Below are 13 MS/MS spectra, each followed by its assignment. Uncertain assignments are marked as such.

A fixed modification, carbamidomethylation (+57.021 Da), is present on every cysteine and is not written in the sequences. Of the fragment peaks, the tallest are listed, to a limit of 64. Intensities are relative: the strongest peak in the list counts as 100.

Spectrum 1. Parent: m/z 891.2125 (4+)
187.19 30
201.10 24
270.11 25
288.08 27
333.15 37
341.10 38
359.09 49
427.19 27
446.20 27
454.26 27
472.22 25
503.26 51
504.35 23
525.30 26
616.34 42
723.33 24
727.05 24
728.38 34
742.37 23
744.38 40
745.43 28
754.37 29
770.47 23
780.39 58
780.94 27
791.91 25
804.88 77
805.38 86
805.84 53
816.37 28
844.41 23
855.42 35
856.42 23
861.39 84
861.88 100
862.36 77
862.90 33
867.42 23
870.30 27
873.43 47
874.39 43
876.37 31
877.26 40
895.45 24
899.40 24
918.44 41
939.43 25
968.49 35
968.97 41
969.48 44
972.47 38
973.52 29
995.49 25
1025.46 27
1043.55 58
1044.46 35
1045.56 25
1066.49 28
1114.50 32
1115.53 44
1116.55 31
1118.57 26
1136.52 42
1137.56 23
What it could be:
* GTEAIAQTLADKQDAITIIGGGDSVAAVEQLGLGEK, carrying a sodium ion in place of a proton (+21.982 Da) at an undetermined site, 90%
Species: Trichodesmium erythraeum
Precursor neutral mass: 3560.821 Da
Marked peaks: 333.15 y3; 446.20 y4; 503.26 y5; 616.34 y6; 744.38 y7; 873.43 y8; 972.47 y9; 1043.55 y10; 1114.50 y11; 861.88 y18++; 918.44 y19++; 968.49 y20++; 1118.57 y23++; 288.08 b3; 359.09 b4; 472.22 b5; 270.11 b3-H2O; 341.10 b4-H2O; 454.26 b5-H2O; 525.30 b6-H2O; 754.37 b8-H2O; 867.42 b9-H2O; 939.43 b10-NH3; 973.52 y9 iso1; 1044.46 y10 iso1

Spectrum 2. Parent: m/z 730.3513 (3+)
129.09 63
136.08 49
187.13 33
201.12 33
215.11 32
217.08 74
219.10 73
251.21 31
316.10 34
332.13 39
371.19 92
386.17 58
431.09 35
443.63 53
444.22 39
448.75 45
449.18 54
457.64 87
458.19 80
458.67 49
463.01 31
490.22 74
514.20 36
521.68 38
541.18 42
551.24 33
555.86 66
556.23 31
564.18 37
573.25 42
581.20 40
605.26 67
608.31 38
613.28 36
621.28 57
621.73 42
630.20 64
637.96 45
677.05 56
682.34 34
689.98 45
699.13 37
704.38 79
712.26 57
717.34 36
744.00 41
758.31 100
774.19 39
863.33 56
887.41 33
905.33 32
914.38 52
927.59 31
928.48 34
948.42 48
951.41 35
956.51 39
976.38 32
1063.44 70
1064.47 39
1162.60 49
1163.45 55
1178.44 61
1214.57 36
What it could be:
* KDTETSN(deam)HLVDMIVDSAGQK, 75%
* something unlisted, 25%
Precursor neutral mass: 2188.032 Da
Marked peaks: 332.13 y3; 490.22 y5; 605.26 y6; 704.38 y7; 948.42 y9; 1063.44 y10; 1162.60 y11; 914.38 b8; 457.64 b8++; 514.20 b9++; 621.28 b11++; 129.09 y1-H2O; 1064.47 y10 iso1

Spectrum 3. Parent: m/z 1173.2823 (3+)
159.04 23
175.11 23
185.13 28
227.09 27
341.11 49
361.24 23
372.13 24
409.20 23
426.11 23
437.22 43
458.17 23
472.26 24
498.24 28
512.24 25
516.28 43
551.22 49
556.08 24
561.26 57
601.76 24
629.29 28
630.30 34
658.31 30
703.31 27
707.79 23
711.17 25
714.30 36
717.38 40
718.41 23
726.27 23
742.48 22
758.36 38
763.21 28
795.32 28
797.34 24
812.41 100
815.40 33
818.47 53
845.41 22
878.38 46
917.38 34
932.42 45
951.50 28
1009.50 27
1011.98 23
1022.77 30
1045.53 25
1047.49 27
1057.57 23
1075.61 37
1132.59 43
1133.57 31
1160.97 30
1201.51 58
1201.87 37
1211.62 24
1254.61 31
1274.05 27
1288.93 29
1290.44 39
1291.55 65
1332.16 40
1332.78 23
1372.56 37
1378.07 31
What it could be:
* TTALEIWEDTDGKVDILVAGVGTGGTVTGVAETIK isolated at M+1, 90%
Bonds covered: 10 of 34
Species: Trichodesmium erythraeum
Precursor neutral mass: 3516.825 Da (M+1 peak)
Marked peaks: 361.24 y3; 561.26 y5; 717.38 y7; 818.47 y8; 917.38 y9; 1075.61 y11; 1132.59 y12; 516.28 b5; 629.29 b6; 815.40 b7; 472.26 y4-H2O; 1057.57 y11-H2O; 498.24 b5-H2O; 797.34 b7-H2O; 175.11 a2; 159.04 imm W; 718.41 y7 iso1; 1133.57 y12 iso1

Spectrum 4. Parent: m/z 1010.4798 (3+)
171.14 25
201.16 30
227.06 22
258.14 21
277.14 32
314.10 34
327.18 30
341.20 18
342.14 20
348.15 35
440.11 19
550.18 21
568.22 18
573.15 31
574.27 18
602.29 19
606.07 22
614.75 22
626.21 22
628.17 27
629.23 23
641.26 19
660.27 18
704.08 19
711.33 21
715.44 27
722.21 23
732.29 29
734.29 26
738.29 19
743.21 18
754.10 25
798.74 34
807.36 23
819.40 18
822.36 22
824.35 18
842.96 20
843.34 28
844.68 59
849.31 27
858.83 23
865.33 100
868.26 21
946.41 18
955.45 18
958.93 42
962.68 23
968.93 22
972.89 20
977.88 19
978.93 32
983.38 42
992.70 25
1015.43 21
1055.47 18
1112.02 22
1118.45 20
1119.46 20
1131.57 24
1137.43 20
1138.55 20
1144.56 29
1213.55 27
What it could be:
* FEAYGWHVQHVSDGN(deam)TNLEAIAEAIEK, 45%
* FEAYGWHVQHVSDGNTN(deam)LEAIAEAIEK, 25%
* something unlisted, 30%
Precursor neutral mass: 3028.418 Da
Marked peaks (best match): 660.27 y6; 844.68 y8; 1138.55 y21++; 277.14 b2; 348.15 b3; 568.22 b5; 1118.45 b9; 807.36 b14++; 865.33 b15++; 972.89 b17++; 258.14 y2-H2O; 550.18 b5-H2O

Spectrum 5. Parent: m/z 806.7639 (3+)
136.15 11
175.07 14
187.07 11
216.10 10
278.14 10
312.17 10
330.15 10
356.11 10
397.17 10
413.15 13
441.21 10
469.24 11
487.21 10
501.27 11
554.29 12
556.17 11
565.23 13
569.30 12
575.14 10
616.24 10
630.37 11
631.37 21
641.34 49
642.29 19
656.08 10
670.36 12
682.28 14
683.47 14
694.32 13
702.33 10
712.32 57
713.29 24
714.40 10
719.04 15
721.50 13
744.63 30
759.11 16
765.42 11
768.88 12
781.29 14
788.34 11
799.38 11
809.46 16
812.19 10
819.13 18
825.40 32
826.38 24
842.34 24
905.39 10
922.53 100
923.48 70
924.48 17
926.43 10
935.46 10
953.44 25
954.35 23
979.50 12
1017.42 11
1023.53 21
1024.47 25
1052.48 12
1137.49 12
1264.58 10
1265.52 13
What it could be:
* HW(diox)DLQLQVETLTPIAPIQQR, 85%
* something unlisted, 15%
Bonds covered: 9 of 19
Species: Trichodesmium erythraeum
Precursor neutral mass: 2417.270 Da
Marked peaks: 175.07 y1; 216.10 y3++; 641.34 y5; 922.53 y8; 1023.53 y9; 569.30 y10++; 356.11 b2; 953.44 b7; 1052.48 b8; 935.46 b7-H2O; 1264.58 b10-H2O; 556.17 a4; 1024.47 a8; 694.32 b5-H2O or y6-H2O; 712.32 b5 or y6; 788.34 b13-H2O++ or y14-H2O++; 825.40 b6 or y7; 642.29 y5 iso1; 923.48 y8 iso1

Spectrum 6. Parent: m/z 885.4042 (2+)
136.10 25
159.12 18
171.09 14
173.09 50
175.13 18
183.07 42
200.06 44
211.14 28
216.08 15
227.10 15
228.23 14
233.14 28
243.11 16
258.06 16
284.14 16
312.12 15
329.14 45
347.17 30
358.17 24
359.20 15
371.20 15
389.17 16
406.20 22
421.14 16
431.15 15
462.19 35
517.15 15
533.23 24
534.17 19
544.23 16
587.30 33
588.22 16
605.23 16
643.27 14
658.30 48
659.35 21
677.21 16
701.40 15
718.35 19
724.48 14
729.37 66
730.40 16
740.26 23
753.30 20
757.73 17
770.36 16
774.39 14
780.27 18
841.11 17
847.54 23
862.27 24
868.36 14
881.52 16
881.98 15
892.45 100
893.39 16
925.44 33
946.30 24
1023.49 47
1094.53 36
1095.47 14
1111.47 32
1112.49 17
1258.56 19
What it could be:
* DGEPLFWGDGYAN(deam)LSK, 98%
Bonds covered: 9 of 15
Precursor neutral mass: 1768.794 Da
Marked peaks: 347.17 y3; 462.19 y4; 533.23 y5; 753.30 y7; 868.36 y8; 925.44 y9; 1111.47 y10; 1258.56 y11; 173.09 b2; 216.08 y2-H2O; 329.14 y3-H2O; 284.14 b3-H2O; 371.20 a4; 136.10 imm Y; 159.12 imm W; 1112.49 y10 iso1

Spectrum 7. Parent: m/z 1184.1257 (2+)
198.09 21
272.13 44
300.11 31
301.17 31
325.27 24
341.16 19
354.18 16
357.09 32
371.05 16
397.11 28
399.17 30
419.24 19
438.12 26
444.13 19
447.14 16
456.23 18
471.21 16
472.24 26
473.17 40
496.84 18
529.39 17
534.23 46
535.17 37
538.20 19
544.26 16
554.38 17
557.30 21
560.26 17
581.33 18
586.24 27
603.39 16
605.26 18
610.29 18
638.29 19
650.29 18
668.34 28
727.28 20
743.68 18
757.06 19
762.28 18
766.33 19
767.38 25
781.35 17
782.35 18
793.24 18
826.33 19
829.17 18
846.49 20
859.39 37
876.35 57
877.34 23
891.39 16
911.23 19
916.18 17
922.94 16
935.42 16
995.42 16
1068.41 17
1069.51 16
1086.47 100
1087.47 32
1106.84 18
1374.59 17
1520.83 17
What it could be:
* WLVALLDDEILPINLDN(deam)GSQK, 65%
* something unlisted, 35%
Precursor neutral mass: 2366.237 Da
Marked peaks: 419.24 y4; 534.23 y5; 762.28 y7; 876.35 y8; 1086.47 y10; 300.11 b2; 399.17 b3; 272.13 a2; 668.34 a6; 877.34 y8 iso1; 1087.47 y10 iso1

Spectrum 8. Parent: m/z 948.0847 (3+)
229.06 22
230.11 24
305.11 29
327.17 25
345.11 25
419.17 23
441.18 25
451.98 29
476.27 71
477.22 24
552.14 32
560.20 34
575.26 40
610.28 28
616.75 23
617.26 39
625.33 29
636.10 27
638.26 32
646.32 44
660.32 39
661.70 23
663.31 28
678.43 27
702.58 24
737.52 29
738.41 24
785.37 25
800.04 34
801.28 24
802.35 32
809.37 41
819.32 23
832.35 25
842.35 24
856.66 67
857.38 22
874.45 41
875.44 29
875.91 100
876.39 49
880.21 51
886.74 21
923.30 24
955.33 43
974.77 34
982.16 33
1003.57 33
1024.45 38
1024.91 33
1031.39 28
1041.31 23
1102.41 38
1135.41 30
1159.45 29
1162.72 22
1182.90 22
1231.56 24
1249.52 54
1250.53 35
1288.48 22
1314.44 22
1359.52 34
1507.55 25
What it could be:
* AHENWYN(deam)DAGEAFSPQTNYAVGGNTK, 80%
* AHEN(deam)WYNDAGEAFSPQTNYAVGGNTK, 10%
Species: Trichodesmium erythraeum
Precursor neutral mass: 2841.232 Da
Marked peaks (best match): 419.17 y4; 476.27 y5; 575.26 y6; 646.32 y7; 809.37 y8; 923.30 y9; 1024.45 y10; 1249.52 y12; 625.33 y12++; 842.35 y16++; 638.26 b5; 1031.39 b8; 1102.41 b9; 1159.45 b10; 1288.48 b11; 1359.52 b12; 230.11 y2-H2O; 345.11 y3-NH3; 1231.56 y12-H2O; 610.28 a5; 477.22 y5 iso1; 1250.53 y12 iso1

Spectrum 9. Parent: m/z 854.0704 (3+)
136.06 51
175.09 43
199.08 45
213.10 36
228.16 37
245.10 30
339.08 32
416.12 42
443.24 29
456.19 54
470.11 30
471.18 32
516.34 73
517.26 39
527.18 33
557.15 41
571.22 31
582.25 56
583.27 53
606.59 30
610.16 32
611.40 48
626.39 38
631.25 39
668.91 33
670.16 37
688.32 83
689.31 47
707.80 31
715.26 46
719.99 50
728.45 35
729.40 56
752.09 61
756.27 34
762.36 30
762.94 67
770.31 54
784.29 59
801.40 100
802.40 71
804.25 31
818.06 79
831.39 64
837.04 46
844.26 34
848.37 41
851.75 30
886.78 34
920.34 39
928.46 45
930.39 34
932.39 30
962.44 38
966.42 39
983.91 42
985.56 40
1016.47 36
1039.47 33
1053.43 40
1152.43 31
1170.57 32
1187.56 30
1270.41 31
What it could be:
* N(deam)EAGQDVSVTCEVQQLLGDNQVR, 80%
* something unlisted, 20%
Precursor neutral mass: 2559.189 Da
Marked peaks: 175.09 y1; 516.34 y4; 631.25 y5; 688.32 y6; 801.40 y7; 1170.57 y10; 245.10 b2; 715.26 b7; 848.37 prec-H2O+++; 689.31 y6 iso1

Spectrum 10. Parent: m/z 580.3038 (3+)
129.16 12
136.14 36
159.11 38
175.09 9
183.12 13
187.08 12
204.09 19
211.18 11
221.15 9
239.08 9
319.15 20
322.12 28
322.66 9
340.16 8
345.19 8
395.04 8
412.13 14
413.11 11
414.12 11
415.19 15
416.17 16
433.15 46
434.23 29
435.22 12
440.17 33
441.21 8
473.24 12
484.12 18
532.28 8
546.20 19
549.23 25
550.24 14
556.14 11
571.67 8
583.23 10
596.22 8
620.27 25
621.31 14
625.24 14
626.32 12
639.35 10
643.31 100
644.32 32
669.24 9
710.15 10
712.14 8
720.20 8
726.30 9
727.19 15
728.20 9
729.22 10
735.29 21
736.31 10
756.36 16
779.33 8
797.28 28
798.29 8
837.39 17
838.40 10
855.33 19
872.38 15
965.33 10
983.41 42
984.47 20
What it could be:
* SVLTHTSEQIPINN(deam)GK, 98%
Bonds covered: 11 of 15
Species: Trichodesmium erythraeum
Precursor neutral mass: 1737.890 Da
Marked peaks: 204.09 y2; 319.15 y3; 433.15 y4; 546.20 y5; 643.31 y6; 322.12 y6++; 756.36 y7; 720.20 y13++; 187.08 b2; 639.35 b6; 726.30 b7; 855.33 b8; 983.41 b9; 549.23 b10++; 415.19 y4-H2O; 416.17 y4-NH3; 625.24 y6-H2O; 837.39 b8-H2O; 159.11 a2; 644.32 y6 iso1; 838.40 b8-H2O iso1; 984.47 b9 iso1

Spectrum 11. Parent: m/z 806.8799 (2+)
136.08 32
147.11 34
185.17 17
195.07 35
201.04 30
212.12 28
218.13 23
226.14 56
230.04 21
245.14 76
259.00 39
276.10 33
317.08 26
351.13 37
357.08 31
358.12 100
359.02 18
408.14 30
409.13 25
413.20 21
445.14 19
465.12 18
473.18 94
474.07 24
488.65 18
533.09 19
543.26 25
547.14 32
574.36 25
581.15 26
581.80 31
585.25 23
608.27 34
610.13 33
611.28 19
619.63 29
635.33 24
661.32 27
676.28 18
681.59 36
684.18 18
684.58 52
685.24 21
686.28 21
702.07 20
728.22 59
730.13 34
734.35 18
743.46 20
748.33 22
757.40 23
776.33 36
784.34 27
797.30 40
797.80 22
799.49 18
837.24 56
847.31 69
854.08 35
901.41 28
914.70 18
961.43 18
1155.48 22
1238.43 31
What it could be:
* QM(ox)VDYLAN(deam)NLSEAK, 90%
* QM(ox)VDYLANN(deam)LSEAK, 10%
Bonds covered: 8 of 13
Species: Trichodesmium erythraeum
Precursor neutral mass: 1611.745 Da
Marked peaks (best match): 147.11 y1; 218.13 y2; 547.14 y5; 661.32 y6; 776.33 y7; 847.31 y8; 1238.43 y11; 619.63 y11++; 276.10 b2; 837.24 b7; 201.04 y2-NH3; 259.00 b2-NH3; 357.08 b3-H2O; 358.12 b3-NH3; 473.18 b4-NH3; 635.33 b5-H2O; 748.33 b6-H2O; 797.80 prec-H2O++; 136.08 imm Y; 359.02 b3-NH3 iso1; 474.07 b4-NH3 iso1

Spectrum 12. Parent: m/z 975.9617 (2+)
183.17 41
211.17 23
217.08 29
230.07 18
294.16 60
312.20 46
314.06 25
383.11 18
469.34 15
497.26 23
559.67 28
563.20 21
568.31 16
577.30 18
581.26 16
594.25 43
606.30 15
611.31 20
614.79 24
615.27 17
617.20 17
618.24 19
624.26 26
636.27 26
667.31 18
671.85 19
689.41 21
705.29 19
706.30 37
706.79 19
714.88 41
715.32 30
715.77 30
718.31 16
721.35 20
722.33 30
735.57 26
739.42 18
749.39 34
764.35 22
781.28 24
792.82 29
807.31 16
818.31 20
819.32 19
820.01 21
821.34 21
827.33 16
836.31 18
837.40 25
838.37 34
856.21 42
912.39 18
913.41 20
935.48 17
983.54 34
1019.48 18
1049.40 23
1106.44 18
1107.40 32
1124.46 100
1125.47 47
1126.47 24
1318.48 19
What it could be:
* SEPLTANNPNGHTQLSVN(deam)G, 40%
* SEPLTANNPN(deam)GHTQLSVNG, 15%
* something unlisted, 45%
Precursor neutral mass: 1949.909 Da
Marked peaks (best match): 618.24 y6; 856.21 y8; 913.41 y9; 1124.46 y11; 217.08 b2; 314.06 b3; 827.33 b8; 1106.44 y11-H2O; 581.26 b6-H2O; 1125.47 y11 iso1

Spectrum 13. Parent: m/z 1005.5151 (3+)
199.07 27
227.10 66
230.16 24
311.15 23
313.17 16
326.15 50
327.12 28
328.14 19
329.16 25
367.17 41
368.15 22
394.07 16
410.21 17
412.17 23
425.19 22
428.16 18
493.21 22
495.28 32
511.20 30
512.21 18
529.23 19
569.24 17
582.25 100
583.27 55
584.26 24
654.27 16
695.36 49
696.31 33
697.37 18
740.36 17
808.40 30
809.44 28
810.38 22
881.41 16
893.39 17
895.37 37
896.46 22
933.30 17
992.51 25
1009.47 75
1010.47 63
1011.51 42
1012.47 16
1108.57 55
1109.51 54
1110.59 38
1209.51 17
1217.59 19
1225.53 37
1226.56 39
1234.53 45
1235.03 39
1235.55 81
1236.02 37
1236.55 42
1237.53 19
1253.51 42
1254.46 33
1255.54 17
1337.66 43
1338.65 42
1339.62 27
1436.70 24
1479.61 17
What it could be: not identified
Precursor neutral mass: 3013.523 Da

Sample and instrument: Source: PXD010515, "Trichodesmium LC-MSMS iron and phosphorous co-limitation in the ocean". The biological source of the sample is Trichodesmium erythraeum IMS101. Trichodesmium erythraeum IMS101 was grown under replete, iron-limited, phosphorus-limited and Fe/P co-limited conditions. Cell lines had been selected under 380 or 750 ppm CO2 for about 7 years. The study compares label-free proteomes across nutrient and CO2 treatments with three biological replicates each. Conditions of this sample: strain: IMS101. The sample was digested using trypsin. The measurements were made on Orbitrap Fusion. Fragment tolerance: 0.5 m/z.